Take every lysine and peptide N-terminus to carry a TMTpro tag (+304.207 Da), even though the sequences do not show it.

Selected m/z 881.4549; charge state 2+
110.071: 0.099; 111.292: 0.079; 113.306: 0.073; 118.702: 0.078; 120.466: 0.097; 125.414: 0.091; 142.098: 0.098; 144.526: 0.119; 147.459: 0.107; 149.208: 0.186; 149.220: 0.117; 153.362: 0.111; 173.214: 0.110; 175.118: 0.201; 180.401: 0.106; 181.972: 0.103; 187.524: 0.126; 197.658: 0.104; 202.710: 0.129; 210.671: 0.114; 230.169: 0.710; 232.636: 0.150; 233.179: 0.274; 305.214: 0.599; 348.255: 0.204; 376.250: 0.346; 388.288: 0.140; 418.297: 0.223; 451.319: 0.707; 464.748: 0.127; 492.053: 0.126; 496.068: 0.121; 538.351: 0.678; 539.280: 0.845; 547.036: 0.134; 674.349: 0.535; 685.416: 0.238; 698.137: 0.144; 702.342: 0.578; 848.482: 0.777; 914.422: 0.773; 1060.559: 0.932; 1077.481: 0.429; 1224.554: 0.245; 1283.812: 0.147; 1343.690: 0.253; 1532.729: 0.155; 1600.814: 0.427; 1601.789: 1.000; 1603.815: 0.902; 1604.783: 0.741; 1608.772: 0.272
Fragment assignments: y6 at 1060.559; b2 at 539.280; y4 at 848.482; b5 at 914.422; y1 at 451.319; y2 at 538.351; cleaved tag at 305.214; b3 at 702.342; a3 at 674.349; b6 at 1077.481; b1 at 376.250; b7 at 1224.554; y3 at 685.416; a1 at 348.255
Hits:
- AM(+31.99)YPDYFSK | fairly high
Mass error: +0.7 ppm
Explained intensity: 49%
Cleavages seen: 7 of 8
Protein match: NADH dehydrogenase [ubiquinone] 1 beta subcomplex subunit 9 (Ndufb9, Q9CQJ8)
Protein's organism: Mus musculus

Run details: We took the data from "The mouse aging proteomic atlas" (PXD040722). The material is from Mus musculus. Conditions of this sample: strain: C57BL/6J; genotype: wild type; mixed in run: ages 6, 15, 24 and 30 months. Enzyme used for proteolysis: trypsin. Measured on Orbitrap Fusion Lumos.